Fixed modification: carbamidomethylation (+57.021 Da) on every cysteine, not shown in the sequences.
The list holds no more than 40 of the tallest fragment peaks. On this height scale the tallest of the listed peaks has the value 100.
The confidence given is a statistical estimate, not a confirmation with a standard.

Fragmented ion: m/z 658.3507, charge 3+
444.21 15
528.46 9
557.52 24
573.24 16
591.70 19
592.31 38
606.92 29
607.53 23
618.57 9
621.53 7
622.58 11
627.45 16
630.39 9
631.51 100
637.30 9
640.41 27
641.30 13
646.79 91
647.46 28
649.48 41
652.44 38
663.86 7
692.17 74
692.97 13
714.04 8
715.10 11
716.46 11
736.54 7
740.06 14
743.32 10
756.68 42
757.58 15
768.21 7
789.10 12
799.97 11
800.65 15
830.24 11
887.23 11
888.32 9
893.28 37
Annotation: y5 = 630.39 | y7 +GL = 800.65 | y10(2+) +TIV = 557.52 | y13(2+) +GIV = 692.17 | y14(2+) +E = 756.68 | y15(2+) +M[+15.9949] = 830.24 | y16(2+) +N = 887.23 | b14(2+) = 736.54 | b4-H2O = 444.21 | b5-H2O = 573.24 | y11(2+) or b12-H2O(2+) = 606.92 | y6 or b7-H2O = 743.32 | precursor-H2O(3+) = 652.44
Proposed sequence: EANM[+15.9949]EGIVTIVGLKPETR - 99%
Molecular formula: C84H145N23O29S; Share of listed intensity explained: 34%; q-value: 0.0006; Protein: Neural cell adhesion molecule 1 (NCAM1, F7E1B4); Precursor neutral mass: 1972.030 Da

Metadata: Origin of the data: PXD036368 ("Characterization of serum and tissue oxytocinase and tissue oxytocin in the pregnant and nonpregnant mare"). The sample analysed here came from Equus caballus. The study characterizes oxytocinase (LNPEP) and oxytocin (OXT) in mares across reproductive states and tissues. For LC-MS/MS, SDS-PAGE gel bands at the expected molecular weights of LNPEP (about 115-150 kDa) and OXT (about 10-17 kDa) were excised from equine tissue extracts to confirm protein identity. The digestion used trypsin. MS instrument: Orbitrap Fusion. Low-resolution MS/MS; allow 0.5 m/z on fragment masses.